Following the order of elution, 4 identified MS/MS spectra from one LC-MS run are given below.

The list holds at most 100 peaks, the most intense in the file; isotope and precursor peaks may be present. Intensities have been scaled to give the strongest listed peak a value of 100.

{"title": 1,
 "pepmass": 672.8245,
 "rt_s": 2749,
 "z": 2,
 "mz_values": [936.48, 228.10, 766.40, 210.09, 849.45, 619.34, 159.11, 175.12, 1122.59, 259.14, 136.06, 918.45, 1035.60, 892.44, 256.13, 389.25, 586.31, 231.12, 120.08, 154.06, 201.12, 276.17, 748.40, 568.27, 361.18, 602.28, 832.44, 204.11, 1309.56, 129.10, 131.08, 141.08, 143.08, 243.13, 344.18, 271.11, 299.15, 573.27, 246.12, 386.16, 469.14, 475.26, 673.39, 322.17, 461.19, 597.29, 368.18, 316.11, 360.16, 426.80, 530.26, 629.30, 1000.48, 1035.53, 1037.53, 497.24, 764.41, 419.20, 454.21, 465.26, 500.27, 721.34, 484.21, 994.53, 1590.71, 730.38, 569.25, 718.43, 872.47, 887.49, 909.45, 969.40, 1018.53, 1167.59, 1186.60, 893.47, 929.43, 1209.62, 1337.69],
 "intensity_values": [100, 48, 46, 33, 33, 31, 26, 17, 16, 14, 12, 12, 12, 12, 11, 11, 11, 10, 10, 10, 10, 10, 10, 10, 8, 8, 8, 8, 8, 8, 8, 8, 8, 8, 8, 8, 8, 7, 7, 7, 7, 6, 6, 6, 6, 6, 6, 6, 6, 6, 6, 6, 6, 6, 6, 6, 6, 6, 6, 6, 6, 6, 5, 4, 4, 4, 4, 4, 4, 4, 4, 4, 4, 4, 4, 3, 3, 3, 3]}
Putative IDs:
- ASSVSM[Oxidation]FTEITR, 99%
Peaks accounted for: 936.48 [y8-CH4SO] | 228.10 [b3-H2O] | 766.40 [y6] | 849.45 [y7-CH4SO] | 619.34 [y5] | 175.12 [y1] | 1122.59 [y10-CH4SO] | 259.14 [y2-NH3] | 389.25 [y3] | 120.08 [imm(F)] | 276.17 [y2] | 748.40 [y6-H2O] | 131.08 [a2] | 344.18 [internal TEI] | 1000.48 [y8] | 1186.60 [y10] | 1209.62 [y11-CH4SO]

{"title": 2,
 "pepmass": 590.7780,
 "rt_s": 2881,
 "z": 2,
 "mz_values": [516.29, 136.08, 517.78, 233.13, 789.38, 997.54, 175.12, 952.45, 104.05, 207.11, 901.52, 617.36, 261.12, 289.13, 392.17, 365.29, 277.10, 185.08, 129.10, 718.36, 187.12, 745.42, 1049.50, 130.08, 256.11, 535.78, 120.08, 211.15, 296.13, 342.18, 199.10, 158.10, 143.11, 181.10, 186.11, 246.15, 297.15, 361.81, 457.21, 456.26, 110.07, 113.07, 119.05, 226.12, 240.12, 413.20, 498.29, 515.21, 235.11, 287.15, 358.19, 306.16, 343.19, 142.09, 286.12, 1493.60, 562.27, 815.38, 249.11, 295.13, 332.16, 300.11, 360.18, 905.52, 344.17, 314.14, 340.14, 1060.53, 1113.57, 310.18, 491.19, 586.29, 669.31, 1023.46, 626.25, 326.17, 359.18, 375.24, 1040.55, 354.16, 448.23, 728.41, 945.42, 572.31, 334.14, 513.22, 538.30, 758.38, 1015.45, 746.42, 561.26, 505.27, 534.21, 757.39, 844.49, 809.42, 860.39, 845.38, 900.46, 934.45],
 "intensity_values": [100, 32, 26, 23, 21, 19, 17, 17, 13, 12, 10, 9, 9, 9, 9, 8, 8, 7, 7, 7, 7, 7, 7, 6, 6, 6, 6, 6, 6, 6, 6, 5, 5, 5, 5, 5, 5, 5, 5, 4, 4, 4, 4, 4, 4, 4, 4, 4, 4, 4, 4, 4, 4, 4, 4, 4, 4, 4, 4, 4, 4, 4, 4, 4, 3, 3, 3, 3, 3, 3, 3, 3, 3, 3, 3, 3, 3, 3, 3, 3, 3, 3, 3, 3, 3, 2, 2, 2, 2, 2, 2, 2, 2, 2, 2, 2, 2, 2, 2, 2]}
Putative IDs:
- MPYASDPIMR, 99%
Peaks accounted for: 516.29 [y4] | 136.08 [imm(Y)] | 789.38 [y7] | 175.12 [y1] | 952.45 [y8] | 104.05 [imm(M)] | 289.13 [y2-NH3] | 392.17 [b3] | 718.36 [y6] | 1049.50 [y9] | 342.18 [internal PIM] | 306.16 [y2] | 332.16 [internal PYA] | 326.17 [internal DPI] | 934.45 [y8-H2O]
Probably co-isolated: M[Oxidation]EGVQEILSR (2+, m/z 589.29): 617.36 [y5] | 745.42 [y6] | 844.49 [y7] | 901.52 [y8]

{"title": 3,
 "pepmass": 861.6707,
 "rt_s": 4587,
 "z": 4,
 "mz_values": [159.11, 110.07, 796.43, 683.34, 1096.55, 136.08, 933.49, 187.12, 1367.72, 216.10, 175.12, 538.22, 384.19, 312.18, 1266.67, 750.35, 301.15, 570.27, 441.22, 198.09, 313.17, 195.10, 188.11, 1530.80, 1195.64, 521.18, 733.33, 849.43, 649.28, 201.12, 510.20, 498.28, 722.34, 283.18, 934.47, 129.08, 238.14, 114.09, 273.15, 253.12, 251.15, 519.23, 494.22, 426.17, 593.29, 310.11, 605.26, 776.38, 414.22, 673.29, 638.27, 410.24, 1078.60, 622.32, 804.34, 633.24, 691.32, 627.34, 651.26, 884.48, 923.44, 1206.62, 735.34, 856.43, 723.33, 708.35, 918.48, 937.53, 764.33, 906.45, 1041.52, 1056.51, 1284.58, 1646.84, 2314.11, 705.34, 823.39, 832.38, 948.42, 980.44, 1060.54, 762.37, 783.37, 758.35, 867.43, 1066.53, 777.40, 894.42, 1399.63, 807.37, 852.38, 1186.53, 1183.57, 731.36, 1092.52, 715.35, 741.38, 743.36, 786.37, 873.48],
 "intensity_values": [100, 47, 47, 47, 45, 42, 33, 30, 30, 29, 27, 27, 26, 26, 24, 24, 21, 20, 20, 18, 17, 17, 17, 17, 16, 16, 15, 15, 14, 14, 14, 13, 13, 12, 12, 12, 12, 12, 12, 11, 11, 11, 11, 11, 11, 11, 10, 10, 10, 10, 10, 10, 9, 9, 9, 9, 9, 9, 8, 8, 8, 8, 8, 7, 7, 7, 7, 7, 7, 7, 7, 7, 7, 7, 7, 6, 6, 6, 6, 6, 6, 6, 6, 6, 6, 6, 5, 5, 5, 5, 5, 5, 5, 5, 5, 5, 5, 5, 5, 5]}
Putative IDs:
- SVNTIVNNDGHLVGYNTDYTAVYHLLEEHR, 99%
Peaks accounted for: 159.11 [a2] | 110.07 [imm(H)] | 796.43 [y6] | 683.34 [y5] | 1096.55 [y8] | 136.08 [imm(Y)] | 933.49 [y7] | 1367.72 [y11] | 175.12 [y1] | 384.19 [b4-H2O] | 312.18 [y2] | 1266.67 [y10] | 301.15 [b3] | 570.27 [y4] | 441.22 [y3] | 1530.80 [y12] | 1195.64 [y9] | 849.43 [b16 2+] | 251.15 [internal HL] | 310.11 [internal DGH] | 823.39 [y13 2+]

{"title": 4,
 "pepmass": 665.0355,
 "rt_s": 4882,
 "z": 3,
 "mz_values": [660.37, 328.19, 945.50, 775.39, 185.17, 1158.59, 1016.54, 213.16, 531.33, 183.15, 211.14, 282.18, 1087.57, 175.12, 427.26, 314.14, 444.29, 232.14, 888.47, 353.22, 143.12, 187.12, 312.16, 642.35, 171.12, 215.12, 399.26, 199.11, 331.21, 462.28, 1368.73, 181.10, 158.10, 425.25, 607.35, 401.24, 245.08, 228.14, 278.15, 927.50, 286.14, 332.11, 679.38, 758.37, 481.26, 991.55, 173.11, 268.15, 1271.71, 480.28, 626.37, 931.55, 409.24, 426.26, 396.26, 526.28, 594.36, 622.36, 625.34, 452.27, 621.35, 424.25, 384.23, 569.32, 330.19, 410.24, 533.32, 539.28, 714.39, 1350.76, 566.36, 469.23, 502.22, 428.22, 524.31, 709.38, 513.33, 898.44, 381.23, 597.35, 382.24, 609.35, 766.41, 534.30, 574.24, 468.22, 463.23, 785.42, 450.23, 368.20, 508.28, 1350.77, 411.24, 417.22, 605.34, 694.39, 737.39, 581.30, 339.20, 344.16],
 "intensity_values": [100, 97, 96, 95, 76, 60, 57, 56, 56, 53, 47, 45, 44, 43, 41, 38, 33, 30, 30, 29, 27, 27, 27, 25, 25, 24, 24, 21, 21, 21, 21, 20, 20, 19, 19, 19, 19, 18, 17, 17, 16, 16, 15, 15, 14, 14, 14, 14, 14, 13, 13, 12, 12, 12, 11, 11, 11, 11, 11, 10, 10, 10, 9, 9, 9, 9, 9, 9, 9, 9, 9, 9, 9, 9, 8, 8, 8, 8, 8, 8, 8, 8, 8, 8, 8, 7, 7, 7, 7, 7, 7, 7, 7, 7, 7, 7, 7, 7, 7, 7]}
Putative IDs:
- LVDVPTPLAAAGIDESLVGR, 99%
Peaks accounted for: 660.37 [y6] | 328.19 [b3] | 945.50 [y9] | 775.39 [y7] | 185.17 [a2] | 1158.59 [y12] | 1016.54 [y10] | 213.16 [b2] | 531.33 [y5] | 183.15 [internal PL-CO] | 211.14 [internal PL] | 1087.57 [y11] | 175.12 [y1] | 427.26 [b4] | 444.29 [y4] | 232.14 [y2] | 888.47 [y8] | 353.22 [internal PLAA] | 642.35 [y6-H2O] | 199.11 [internal PT] | 331.21 [y3] | 1368.73 [y14] | 181.10 [internal PT-H2O] | 607.35 [b6-H2O] | 245.08 [internal DE] | 927.50 [y9-H2O] | 286.14 [internal GID] | 332.11 [internal DES] | 758.37 [y7-NH3] | 1271.71 [y13] | 480.28 [internal PTPLA] | 409.24 [b4-H2O] | 1350.76 [y14-H2O] | 524.31 [b5]

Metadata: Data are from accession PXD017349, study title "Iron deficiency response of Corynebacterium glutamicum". Sample origin: Corynebacterium glutamicum ATCC 13032. The study examines how the soil bacterium Corynebacterium glutamicum adjusts its proteome to iron limitation during growth in glucose minimal medium. Wild-type cells were grown with regular (36 µM) or low (1 µM) iron in biological triplicates, with technical replicates, and harvested in late exponential phase. They were analysed by shotgun nanoLC-MS/MS and SWATH-MS quantification. Conditions of this sample: strain: ATCC 13032; genotype: wild type; material: cells; medium: glucose minimal medium; time: late exponential phase; treatment: regular iron; dose: 36 µM iron. Digested with trypsin. Analysis was carried out on TripleTOF 6600.